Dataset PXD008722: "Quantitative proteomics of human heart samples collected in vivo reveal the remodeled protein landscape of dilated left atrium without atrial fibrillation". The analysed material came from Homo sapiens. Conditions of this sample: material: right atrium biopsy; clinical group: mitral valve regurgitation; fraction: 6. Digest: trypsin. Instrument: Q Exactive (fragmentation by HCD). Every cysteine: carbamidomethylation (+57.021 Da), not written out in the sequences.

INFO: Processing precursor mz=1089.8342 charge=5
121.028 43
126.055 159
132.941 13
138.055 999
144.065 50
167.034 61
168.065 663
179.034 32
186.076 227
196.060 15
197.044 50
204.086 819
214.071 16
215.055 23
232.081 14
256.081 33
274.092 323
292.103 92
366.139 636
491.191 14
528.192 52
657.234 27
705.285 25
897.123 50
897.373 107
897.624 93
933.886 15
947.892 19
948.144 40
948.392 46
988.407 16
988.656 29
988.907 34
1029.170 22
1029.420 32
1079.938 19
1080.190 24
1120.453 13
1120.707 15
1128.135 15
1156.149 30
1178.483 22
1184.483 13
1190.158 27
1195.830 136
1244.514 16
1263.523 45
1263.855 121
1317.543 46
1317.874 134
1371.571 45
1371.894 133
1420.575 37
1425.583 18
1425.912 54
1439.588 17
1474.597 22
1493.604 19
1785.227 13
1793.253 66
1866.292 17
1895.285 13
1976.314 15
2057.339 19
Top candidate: unidentified
Precursor neutral mass: 5444.135 Da